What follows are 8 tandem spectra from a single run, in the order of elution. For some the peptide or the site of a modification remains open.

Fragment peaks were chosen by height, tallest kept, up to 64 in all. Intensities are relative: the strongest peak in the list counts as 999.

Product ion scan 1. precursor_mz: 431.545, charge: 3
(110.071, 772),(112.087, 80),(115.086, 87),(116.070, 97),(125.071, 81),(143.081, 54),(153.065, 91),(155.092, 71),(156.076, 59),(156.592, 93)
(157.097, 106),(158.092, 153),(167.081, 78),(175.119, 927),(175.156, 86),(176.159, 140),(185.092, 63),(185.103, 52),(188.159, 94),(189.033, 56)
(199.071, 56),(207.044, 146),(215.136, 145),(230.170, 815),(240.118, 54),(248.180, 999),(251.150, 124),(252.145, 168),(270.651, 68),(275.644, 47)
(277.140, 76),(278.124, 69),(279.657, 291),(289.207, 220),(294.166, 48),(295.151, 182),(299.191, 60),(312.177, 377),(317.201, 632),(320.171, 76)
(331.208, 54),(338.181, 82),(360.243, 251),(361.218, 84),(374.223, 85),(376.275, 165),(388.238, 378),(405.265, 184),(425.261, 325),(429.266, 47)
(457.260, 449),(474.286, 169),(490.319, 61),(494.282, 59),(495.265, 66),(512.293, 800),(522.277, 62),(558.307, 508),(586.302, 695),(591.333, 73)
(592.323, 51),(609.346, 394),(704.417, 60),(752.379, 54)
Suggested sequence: (tmt)-SAS(ph)EPSLHR
Reliability: high, 99%
PTMs: a TMT 6/10/11-plex tag on the N-terminus and phosphorylation on S3
Elemental formula: C48[13C]4H87N15[15N]O20P
Measured neutral mass: 1291.613 Da
Order taken from the database: S3-E4
Peak assignments:
(110.071, 772) [imm. H],(112.087, 80) [imm. R-NH3],(115.086, 87) [none],(116.070, 97) [none],(125.071, 81) [none],(143.081, 54) [none],(153.065, 91) [none],(155.092, 71) [none],(156.076, 59) [none],(156.592, 93) [y2 2+]
(157.097, 106) [internal-PS-CO],(158.092, 153) [y1-NH3],(167.081, 78) [internal-PS-H2O],(175.119, 927) [y1],(175.156, 86) [none],(176.159, 140) [none],(185.092, 63) [internal-PS],(185.103, 52) [none],(188.159, 94) [none],(189.033, 56) [none]
(199.071, 56) [none],(207.044, 146) [none],(215.136, 145) [none],(230.170, 815) [whole tag],(240.118, 54) [none],(248.180, 999) [none],(251.150, 124) [internal-LH],(252.145, 168) [none],(270.651, 68) [none],(275.644, 47) [none]
(277.140, 76) [none],(278.124, 69) [none],(279.657, 291) [none],(289.207, 220) [a1],(294.166, 48) [y2-H2O],(295.151, 182) [y2-NH3],(299.191, 60) [none],(312.177, 377) [y2],(317.201, 632) [b1],(320.171, 76) [internal-SLH-H2O]
(331.208, 54) [none],(338.181, 82) [internal-SLH],(360.243, 251) [a2],(361.218, 84) [none],(374.223, 85) [none],(376.275, 165) [none],(388.238, 378) [b2],(405.265, 184) [none],(425.261, 325) [y3],(429.266, 47) [none]
(457.260, 449) [b3-H3PO4],(474.286, 169) [none],(490.319, 61) [none],(494.282, 59) [y4-H2O],(495.265, 66) [y4-NH3],(512.293, 800) [y4],(522.277, 62) [none],(558.307, 508) [none],(586.302, 695) [b4-H3PO4],(591.333, 73) [y5-H2O]
(592.323, 51) [y5-NH3],(609.346, 394) [y5],(704.417, 60) [none],(752.379, 54) [none]

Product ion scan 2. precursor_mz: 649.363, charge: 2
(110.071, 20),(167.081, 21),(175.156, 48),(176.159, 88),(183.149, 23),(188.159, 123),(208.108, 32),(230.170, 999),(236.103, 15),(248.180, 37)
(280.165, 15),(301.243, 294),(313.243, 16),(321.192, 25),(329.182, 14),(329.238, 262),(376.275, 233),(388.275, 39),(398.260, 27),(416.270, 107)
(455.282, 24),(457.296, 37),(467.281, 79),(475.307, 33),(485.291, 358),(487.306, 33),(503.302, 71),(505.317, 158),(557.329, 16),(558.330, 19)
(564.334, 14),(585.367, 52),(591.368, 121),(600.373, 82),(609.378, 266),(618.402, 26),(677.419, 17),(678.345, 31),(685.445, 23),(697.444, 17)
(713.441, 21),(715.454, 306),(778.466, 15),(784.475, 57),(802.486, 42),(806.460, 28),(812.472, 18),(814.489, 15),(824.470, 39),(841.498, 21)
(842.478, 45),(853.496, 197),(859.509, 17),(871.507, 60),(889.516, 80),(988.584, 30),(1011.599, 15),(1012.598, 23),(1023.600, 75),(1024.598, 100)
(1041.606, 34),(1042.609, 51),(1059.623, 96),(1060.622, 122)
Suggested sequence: (tmt)-VSS(ph)PIEK(tmt)
Reliability: fairly high, 95%
PTMs: a TMT 6/10/11-plex tag on the N-terminus, phosphorylation on S3 and a TMT 6/10/11-plex tag on K7
Elemental formula: C49[13C]8H99N10[15N]2O19P
Organism: Homo sapiens
Measured neutral mass: 1296.711 Da
Order taken from the database: none
Peak assignments:
(110.071, 20) [none],(167.081, 21) [none],(175.156, 48) [none],(176.159, 88) [none],(183.149, 23) [none],(188.159, 123) [none],(208.108, 32) [none],(230.170, 999) [whole tag],(236.103, 15) [none],(248.180, 37) [none]
(280.165, 15) [none],(301.243, 294) [a1],(313.243, 16) [none],(321.192, 25) [none],(329.182, 14) [none],(329.238, 262) [b1],(376.275, 233) [y1],(388.275, 39) [a2],(398.260, 27) [b2-H2O],(416.270, 107) [b2]
(455.282, 24) [none],(457.296, 37) [none],(467.281, 79) [none],(475.307, 33) [none],(485.291, 358) [b3-H3PO4],(487.306, 33) [y2-H2O],(503.302, 71) [none],(505.317, 158) [y2],(557.329, 16) [none],(558.330, 19) [none]
(564.334, 14) [none],(585.367, 52) [none],(591.368, 121) [none],(600.373, 82) [parent-H3PO4 2+],(609.378, 266) [none],(618.402, 26) [y3],(677.419, 17) [none],(678.345, 31) [none],(685.445, 23) [none],(697.444, 17) [y4-H2O]
(713.441, 21) [none],(715.454, 306) [y4],(778.466, 15) [none],(784.475, 57) [y5-H3PO4],(802.486, 42) [none],(806.460, 28) [none],(812.472, 18) [none],(814.489, 15) [none],(824.470, 39) [b6-H3PO4],(841.498, 21) [none]
(842.478, 45) [none],(853.496, 197) [none],(859.509, 17) [none],(871.507, 60) [y6-H3PO4],(889.516, 80) [none],(988.584, 30) [none],(1011.599, 15) [none],(1012.598, 23) [none],(1023.600, 75) [none],(1024.598, 100) [none]
(1041.606, 34) [none],(1042.609, 51) [none],(1059.623, 96) [none],(1060.622, 122) [none]

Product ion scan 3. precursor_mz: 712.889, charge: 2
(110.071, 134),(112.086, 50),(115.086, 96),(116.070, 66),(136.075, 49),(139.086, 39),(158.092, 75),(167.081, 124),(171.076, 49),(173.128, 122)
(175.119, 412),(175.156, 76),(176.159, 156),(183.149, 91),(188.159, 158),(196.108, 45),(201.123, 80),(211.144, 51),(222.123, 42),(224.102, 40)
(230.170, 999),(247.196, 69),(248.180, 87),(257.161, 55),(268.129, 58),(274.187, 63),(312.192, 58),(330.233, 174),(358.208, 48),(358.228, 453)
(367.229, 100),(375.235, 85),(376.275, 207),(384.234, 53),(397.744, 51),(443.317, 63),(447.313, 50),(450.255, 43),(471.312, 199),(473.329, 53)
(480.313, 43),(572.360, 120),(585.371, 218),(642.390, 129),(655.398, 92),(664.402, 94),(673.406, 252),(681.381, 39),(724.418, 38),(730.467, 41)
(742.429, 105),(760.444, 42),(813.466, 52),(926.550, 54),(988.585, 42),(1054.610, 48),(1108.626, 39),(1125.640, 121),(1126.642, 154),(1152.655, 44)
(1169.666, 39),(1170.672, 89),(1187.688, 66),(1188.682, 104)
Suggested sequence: (tmt)-QITTS(ph)PITVR
Reliability: high, 98%
PTMs: a TMT 6/10/11-plex tag on the N-terminus and phosphorylation on S5
Elemental formula: C56[13C]4H107N15[15N]O21P
Organism: Homo sapiens
Measured neutral mass: 1423.763 Da
Order taken from the database: P6-I7
Peak assignments:
(110.071, 134) [none],(112.086, 50) [imm. R-NH3],(115.086, 96) [none],(116.070, 66) [none],(136.075, 49) [none],(139.086, 39) [none],(158.092, 75) [y1-NH3],(167.081, 124) [none],(171.076, 49) [none],(173.128, 122) [none]
(175.119, 412) [y1],(175.156, 76) [none],(176.159, 156) [none],(183.149, 91) [none],(188.159, 158) [none],(196.108, 45) [none],(201.123, 80) [none],(211.144, 51) [none],(222.123, 42) [none],(224.102, 40) [none]
(230.170, 999) [whole tag],(247.196, 69) [none],(248.180, 87) [none],(257.161, 55) [y2-NH3],(268.129, 58) [none],(274.187, 63) [y2],(312.192, 58) [internal-PIT],(330.233, 174) [a1],(358.208, 48) [y3-NH3],(358.228, 453) [b1]
(367.229, 100) [none],(375.235, 85) [y3],(376.275, 207) [none],(384.234, 53) [none],(397.744, 51) [none],(443.317, 63) [a2],(447.313, 50) [none],(450.255, 43) [none],(471.312, 199) [b2],(473.329, 53) [none]
(480.313, 43) [none],(572.360, 120) [b3],(585.371, 218) [y5],(642.390, 129) [none],(655.398, 92) [b4-H2O],(664.402, 94) [none],(673.406, 252) [b4],(681.381, 39) [none],(724.418, 38) [none],(730.467, 41) [none]
(742.429, 105) [b5-H3PO4],(760.444, 42) [none],(813.466, 52) [none],(926.550, 54) [none],(988.585, 42) [none],(1054.610, 48) [none],(1108.626, 39) [none],(1125.640, 121) [none],(1126.642, 154) [none],(1152.655, 44) [none]
(1169.666, 39) [none],(1170.672, 89) [none],(1187.688, 66) [none],(1188.682, 104) [none]

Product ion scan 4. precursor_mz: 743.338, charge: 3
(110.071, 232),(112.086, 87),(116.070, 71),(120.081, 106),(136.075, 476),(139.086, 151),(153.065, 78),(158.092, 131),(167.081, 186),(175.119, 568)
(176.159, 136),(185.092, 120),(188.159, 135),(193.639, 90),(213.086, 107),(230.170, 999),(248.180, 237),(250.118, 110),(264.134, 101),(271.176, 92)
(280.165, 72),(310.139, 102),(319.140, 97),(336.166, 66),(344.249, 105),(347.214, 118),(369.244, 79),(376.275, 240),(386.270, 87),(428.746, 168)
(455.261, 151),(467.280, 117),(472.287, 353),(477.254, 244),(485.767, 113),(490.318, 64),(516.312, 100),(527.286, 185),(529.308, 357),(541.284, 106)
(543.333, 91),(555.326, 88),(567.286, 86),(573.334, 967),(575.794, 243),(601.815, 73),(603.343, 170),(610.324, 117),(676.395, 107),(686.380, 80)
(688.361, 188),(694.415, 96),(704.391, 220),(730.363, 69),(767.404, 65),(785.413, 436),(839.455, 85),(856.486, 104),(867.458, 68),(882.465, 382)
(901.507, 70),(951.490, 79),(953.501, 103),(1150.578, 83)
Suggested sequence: (tmt)-RFSTYS(ph)QS(ph)PPDTPSLR
Reliability: fairly high, 95%
PTMs: a TMT 6/10/11-plex tag on the N-terminus, phosphorylation on S6 and phosphorylation on S8
Elemental formula: C88[13C]4H145N24[15N]O35P2
Organism: Homo sapiens
Measured neutral mass: 2226.992 Da
Order taken from the database: F2-S8, P13-L15
Peak assignments:
(110.071, 232) [none],(112.086, 87) [imm. R-NH3],(116.070, 71) [none],(120.081, 106) [imm. F],(136.075, 476) [imm. Y],(139.086, 151) [none],(153.065, 78) [none],(158.092, 131) [y1-NH3],(167.081, 186) [internal-PS-H2O],(175.119, 568) [y1]
(176.159, 136) [none],(185.092, 120) [internal-PS],(188.159, 135) [none],(193.639, 90) [b1 2+],(213.086, 107) [internal-PD],(230.170, 999) [whole tag],(248.180, 237) [none],(250.118, 110) [none],(264.134, 101) [none],(271.176, 92) [y2-NH3]
(280.165, 72) [none],(310.139, 102) [internal-PPD],(319.140, 97) [none],(336.166, 66) [none],(344.249, 105) [none],(347.214, 118) [none],(369.244, 79) [none],(376.275, 240) [none],(386.270, 87) [b1],(428.746, 168) [none]
(455.261, 151) [y4-NH3],(467.280, 117) [none],(472.287, 353) [y4],(477.254, 244) [b6-H3PO4 2+],(485.767, 113) [none],(490.318, 64) [none],(516.312, 100) [b2-NH3],(527.286, 185) [none],(529.308, 357) [none],(541.284, 106) [b7-H3PO4 2+]
(543.333, 91) [none],(555.326, 88) [y5-H2O],(567.286, 86) [none],(573.334, 967) [y5],(575.794, 243) [none],(601.815, 73) [none],(603.343, 170) [b3-NH3],(610.324, 117) [none],(676.395, 107) [none],(686.380, 80) [none]
(688.361, 188) [y6],(694.415, 96) [none],(704.391, 220) [b4-NH3],(730.363, 69) [none],(767.404, 65) [y7-H2O],(785.413, 436) [y7],(839.455, 85) [none],(856.486, 104) [none],(867.458, 68) [b5-NH3],(882.465, 382) [y8]
(901.507, 70) [none],(951.490, 79) [y9-H3PO4],(953.501, 103) [b6-H3PO4],(1150.578, 83) [none]

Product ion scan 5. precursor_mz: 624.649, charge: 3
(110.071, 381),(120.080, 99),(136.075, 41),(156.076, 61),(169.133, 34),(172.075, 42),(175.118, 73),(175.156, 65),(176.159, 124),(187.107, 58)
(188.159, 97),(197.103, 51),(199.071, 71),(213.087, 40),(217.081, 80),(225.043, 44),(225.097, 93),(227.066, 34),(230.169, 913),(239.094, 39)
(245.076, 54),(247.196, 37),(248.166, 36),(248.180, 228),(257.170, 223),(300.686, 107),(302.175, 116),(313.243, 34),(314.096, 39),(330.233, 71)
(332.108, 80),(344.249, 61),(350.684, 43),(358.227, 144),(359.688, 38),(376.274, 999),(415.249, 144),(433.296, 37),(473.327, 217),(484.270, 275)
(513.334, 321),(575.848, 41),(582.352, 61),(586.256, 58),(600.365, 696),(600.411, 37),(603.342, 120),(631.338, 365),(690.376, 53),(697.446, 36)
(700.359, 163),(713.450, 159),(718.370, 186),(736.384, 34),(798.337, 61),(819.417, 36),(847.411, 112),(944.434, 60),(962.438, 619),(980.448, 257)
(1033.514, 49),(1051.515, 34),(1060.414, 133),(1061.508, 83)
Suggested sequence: (tmt)-QGS(ph)FSEDVISHK(tmt)
Reliability: high, 98%
PTMs: a TMT 6/10/11-plex tag on the N-terminus, phosphorylation on S3 and a TMT 6/10/11-plex tag on K12
Elemental formula: C73[13C]8H129N18[15N]2O28P
Organism: Homo sapiens
Measured neutral mass: 1870.925 Da
Order taken from the database: S3-D7
Peak assignments:
(110.071, 381) [imm. H],(120.080, 99) [imm. F],(136.075, 41) [none],(156.076, 61) [none],(169.133, 34) [none],(172.075, 42) [none],(175.118, 73) [none],(175.156, 65) [none],(176.159, 124) [none],(187.107, 58) [none]
(188.159, 97) [none],(197.103, 51) [internal-SH-CO],(199.071, 71) [internal-SE-H2O],(213.087, 40) [none],(217.081, 80) [internal-SE],(225.043, 44) [none],(225.097, 93) [internal-SH],(227.066, 34) [internal-ED-H2O],(230.169, 913) [whole tag],(239.094, 39) [none]
(245.076, 54) [internal-ED],(247.196, 37) [none],(248.166, 36) [none],(248.180, 228) [none],(257.170, 223) [y2 2+],(300.686, 107) [y3 2+],(302.175, 116) [none],(313.243, 34) [none],(314.096, 39) [internal-SED-H2O],(330.233, 71) [a1]
(332.108, 80) [internal-SED],(344.249, 61) [none],(350.684, 43) [none],(358.227, 144) [b1],(359.688, 38) [none],(376.274, 999) [y1],(415.249, 144) [b2],(433.296, 37) [none],(473.327, 217) [none],(484.270, 275) [b3-H3PO4]
(513.334, 321) [y2],(575.848, 41) [none],(582.352, 61) [y3-H2O],(586.256, 58) [none],(600.365, 696) [y3],(600.411, 37) [none],(603.342, 120) [none],(631.338, 365) [b4-H3PO4],(690.376, 53) [none],(697.446, 36) [none]
(700.359, 163) [none],(713.450, 159) [y4],(718.370, 186) [b5-H3PO4],(736.384, 34) [none],(798.337, 61) [b5-H2O],(819.417, 36) [none],(847.411, 112) [b6-H3PO4],(944.434, 60) [none],(962.438, 619) [b7-H3PO4],(980.448, 257) [none]
(1033.514, 49) [none],(1051.515, 34) [none],(1060.414, 133) [b7],(1061.508, 83) [b8-H3PO4]

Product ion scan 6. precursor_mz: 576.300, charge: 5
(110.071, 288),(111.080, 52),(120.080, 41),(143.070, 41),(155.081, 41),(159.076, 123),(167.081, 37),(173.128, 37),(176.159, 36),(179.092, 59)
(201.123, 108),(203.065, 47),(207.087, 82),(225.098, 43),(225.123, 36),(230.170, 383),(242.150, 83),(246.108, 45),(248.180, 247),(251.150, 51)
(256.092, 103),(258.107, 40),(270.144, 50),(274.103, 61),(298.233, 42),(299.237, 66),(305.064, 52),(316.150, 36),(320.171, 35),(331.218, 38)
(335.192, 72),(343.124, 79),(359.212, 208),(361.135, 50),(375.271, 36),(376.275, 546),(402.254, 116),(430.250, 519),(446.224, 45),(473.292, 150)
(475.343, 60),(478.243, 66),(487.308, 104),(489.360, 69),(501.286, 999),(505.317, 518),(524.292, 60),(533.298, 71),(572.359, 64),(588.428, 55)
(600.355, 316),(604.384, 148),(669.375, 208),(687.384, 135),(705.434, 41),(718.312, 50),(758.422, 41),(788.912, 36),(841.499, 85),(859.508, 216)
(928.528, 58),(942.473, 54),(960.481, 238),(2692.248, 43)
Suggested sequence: (tmt)-EAAVSASDILQESAIHS(ph)PGTVEK(tmt)
Reliability: high, 99%
PTMs: a TMT 6/10/11-plex tag on the N-terminus, phosphorylation on S17 and a TMT 6/10/11-plex tag on K23
Elemental formula: C115[13C]8H204N29[15N]2O45P
Organism: Homo sapiens
Measured neutral mass: 2876.464 Da
Order taken from the database: S7-D8, I9-S17, P18-G19
Peak assignments:
(110.071, 288) [imm. H],(111.080, 52) [none],(120.080, 41) [none],(143.070, 41) [none],(155.081, 41) [internal-PG],(159.076, 123) [internal-SA],(167.081, 37) [none],(173.128, 37) [internal-TV-CO],(176.159, 36) [none],(179.092, 59) [none]
(201.123, 108) [internal-TV],(203.065, 47) [internal-SD],(207.087, 82) [none],(225.098, 43) [none],(225.123, 36) [none],(230.170, 383) [whole tag],(242.150, 83) [internal-LQ],(246.108, 45) [internal-SAS],(248.180, 247) [none],(251.150, 51) [internal-IH]
(256.092, 103) [internal-ASD-H2O],(258.107, 40) [internal-QE],(270.144, 50) [none],(274.103, 61) [internal-ASD],(298.233, 42) [none],(299.237, 66) [none],(305.064, 52) [internal-HS(ph)],(316.150, 36) [internal-SDI],(320.171, 35) [none],(331.218, 38) [a1]
(335.192, 72) [none],(343.124, 79) [none],(359.212, 208) [b1],(361.135, 50) [internal-SASD],(375.271, 36) [none],(376.275, 546) [y1],(402.254, 116) [a2],(430.250, 519) [b2],(446.224, 45) [none],(473.292, 150) [a3]
(475.343, 60) [none],(478.243, 66) [none],(487.308, 104) [y2-H2O],(489.360, 69) [none],(501.286, 999) [b3],(505.317, 518) [y2],(524.292, 60) [none],(533.298, 71) [y8-H3PO4 2+],(572.359, 64) [a4],(588.428, 55) [none]
(600.355, 316) [b4],(604.384, 148) [y3],(669.375, 208) [b5-H2O],(687.384, 135) [b5],(705.434, 41) [y4],(718.312, 50) [none],(758.422, 41) [b6],(788.912, 36) [none],(841.499, 85) [y6-H2O],(859.508, 216) [y6]
(928.528, 58) [y7-H3PO4],(942.473, 54) [b8-H2O],(960.481, 238) [b8],(2692.248, 43) [none]

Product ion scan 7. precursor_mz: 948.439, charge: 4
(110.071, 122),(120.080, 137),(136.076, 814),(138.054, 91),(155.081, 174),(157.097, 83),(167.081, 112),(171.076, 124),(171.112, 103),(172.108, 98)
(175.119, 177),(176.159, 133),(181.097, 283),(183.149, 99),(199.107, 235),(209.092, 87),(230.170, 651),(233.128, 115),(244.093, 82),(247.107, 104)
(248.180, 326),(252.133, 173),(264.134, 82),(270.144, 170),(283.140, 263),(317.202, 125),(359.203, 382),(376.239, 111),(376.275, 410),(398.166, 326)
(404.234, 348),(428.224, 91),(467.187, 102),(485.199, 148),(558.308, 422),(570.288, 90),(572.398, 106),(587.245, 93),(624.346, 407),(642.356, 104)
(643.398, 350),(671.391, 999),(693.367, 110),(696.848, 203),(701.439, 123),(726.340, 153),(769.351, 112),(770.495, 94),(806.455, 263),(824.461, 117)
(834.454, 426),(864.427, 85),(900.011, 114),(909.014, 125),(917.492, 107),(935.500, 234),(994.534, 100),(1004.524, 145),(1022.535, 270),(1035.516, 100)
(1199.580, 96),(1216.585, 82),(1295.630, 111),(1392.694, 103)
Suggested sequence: (tmt)-SSPGLYTSPGQDSLQPTAVS(ph)PPYGGDISPVS(ph)PSR
Reliability: low, 45%
Other contenders: (tmt)-SSPGLYTSPGQDS(ph)LQPTAVSPPYGGDISPVS(ph)PSR (very low, 15%); (tmt)-SSPGLYTSPGQDSLQPTAVSPPY(ph)GGDISPVS(ph)PSR (very low, 10%); (tmt)-SSPGLYTSPGQDSLQPT(ph)AVSPPYGGDISPVS(ph)PSR (very low, 5%)
Localization is not certain.
Measured neutral mass: 3789.727 Da
Peak assignments for the leading candidate:
(110.071, 122) [none],(120.080, 137) [none],(136.076, 814) [imm. Y],(138.054, 91) [none],(155.081, 174) [internal-PG],(157.097, 83) [none],(167.081, 112) [none],(171.076, 124) [none],(171.112, 103) [internal-GL],(172.108, 98) [none]
(175.119, 177) [y1],(176.159, 133) [none],(181.097, 283) [internal-PT-H2O],(183.149, 99) [none],(199.107, 235) [internal-PT],(209.092, 87) [none],(230.170, 651) [whole tag],(233.128, 115) [none],(244.093, 82) [internal-QD],(247.107, 104) [none]
(248.180, 326) [none],(252.133, 173) [internal-PTA-H2O],(264.134, 82) [none],(270.144, 170) [internal-PTA],(283.140, 263) [internal-PGQ],(317.202, 125) [b1],(359.203, 382) [y3],(376.239, 111) [a2],(376.275, 410) [none],(398.166, 326) [internal-PGQD]
(404.234, 348) [b2],(428.224, 91) [y4-H3PO4],(467.187, 102) [none],(485.199, 148) [internal-PGQDS],(558.308, 422) [b4],(570.288, 90) [none],(572.398, 106) [none],(587.245, 93) [internal-PPYGGD],(624.346, 407) [y6-H3PO4],(642.356, 104) [none]
(643.398, 350) [a5],(671.391, 999) [b5],(693.367, 110) [none],(696.848, 203) [none],(701.439, 123) [none],(726.340, 153) [none],(769.351, 112) [none],(770.495, 94) [none],(806.455, 263) [a6],(824.461, 117) [y8-H3PO4]
(834.454, 426) [b6],(864.427, 85) [none],(900.011, 114) [none],(909.014, 125) [none],(917.492, 107) [b7-H2O],(935.500, 234) [b7],(994.534, 100) [a8],(1004.524, 145) [b8-H2O],(1022.535, 270) [b8],(1035.516, 100) [none]
(1199.580, 96) [none],(1216.585, 82) [y12-H3PO4],(1295.630, 111) [none],(1392.694, 103) [none]

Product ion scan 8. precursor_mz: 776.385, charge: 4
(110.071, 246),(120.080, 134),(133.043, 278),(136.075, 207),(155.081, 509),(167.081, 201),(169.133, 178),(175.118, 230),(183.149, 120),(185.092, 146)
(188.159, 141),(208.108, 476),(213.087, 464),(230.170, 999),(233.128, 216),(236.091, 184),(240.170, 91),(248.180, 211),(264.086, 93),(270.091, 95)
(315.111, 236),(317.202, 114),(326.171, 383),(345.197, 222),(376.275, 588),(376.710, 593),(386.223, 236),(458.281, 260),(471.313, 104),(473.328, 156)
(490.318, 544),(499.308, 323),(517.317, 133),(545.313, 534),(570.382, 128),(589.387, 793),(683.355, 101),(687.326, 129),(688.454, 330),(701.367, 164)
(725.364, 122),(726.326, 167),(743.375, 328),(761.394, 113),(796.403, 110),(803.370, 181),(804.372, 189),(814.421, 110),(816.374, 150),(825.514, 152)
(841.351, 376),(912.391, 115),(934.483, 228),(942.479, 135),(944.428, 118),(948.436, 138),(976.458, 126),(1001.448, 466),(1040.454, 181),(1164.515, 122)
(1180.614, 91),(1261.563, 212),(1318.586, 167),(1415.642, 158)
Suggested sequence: (tmt)-SS(ph)IEDAQC(cam)PGLPDLIEENHVVNK(tmt)
Reliability: high, 98%
PTMs: a TMT 6/10/11-plex tag on the N-terminus, phosphorylation on S2, carbamidomethylation on C8 and a TMT 6/10/11-plex tag on K23
Elemental formula: C124[13C]8H215N32[15N]2O47PS
Organism: Homo sapiens
Measured neutral mass: 3101.511 Da
Order taken from the database: S2-E4, C8-N18
Peak assignments:
(110.071, 246) [imm. H],(120.080, 134) [none],(133.043, 278) [imm. C(cam)],(136.075, 207) [none],(155.081, 509) [none],(167.081, 201) [none],(169.133, 178) [none],(175.118, 230) [none],(183.149, 120) [none],(185.092, 146) [none]
(188.159, 141) [none],(208.108, 476) [none],(213.087, 464) [none],(230.170, 999) [whole tag],(233.128, 216) [none],(236.091, 184) [none],(240.170, 91) [none],(248.180, 211) [none],(264.086, 93) [none],(270.091, 95) [none]
(315.111, 236) [internal-C(cam)PG],(317.202, 114) [b1],(326.171, 383) [internal-LPD],(345.197, 222) [none],(376.275, 588) [y1],(376.710, 593) [none],(386.223, 236) [b2-H3PO4],(458.281, 260) [none],(471.313, 104) [none],(473.328, 156) [none]
(490.318, 544) [y2],(499.308, 323) [b3-H3PO4],(517.317, 133) [none],(545.313, 534) [none],(570.382, 128) [none],(589.387, 793) [y3],(683.355, 101) [none],(687.326, 129) [none],(688.454, 330) [y4],(701.367, 164) [none]
(725.364, 122) [none],(726.326, 167) [b4],(743.375, 328) [b5-H3PO4],(761.394, 113) [none],(796.403, 110) [none],(803.370, 181) [none],(804.372, 189) [none],(814.421, 110) [b6-H3PO4],(816.374, 150) [none],(825.514, 152) [y5]
(841.351, 376) [b5],(912.391, 115) [b6],(934.483, 228) [none],(942.479, 135) [b7-H3PO4],(944.428, 118) [none],(948.436, 138) [none],(976.458, 126) [none],(1001.448, 466) [none],(1040.454, 181) [b7],(1164.515, 122) [none]
(1180.614, 91) [y8-NH3],(1261.563, 212) [none],(1318.586, 167) [none],(1415.642, 158) [none]

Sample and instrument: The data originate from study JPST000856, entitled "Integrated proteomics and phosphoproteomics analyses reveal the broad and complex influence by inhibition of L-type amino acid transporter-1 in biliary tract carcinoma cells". Species: Homo sapiens. Cells treated with JPH203 for 1 day; proteins digested, TMT-labelled, phosphopeptides enriched by immobilized metal affinity chromatography (IMAC) or whole proteome analysed; fractionated; LC-MS/MS on Q Exactive with MS2-based TMT quantitation. The peptides result from digestion with trypsin. Run on Q Exactive.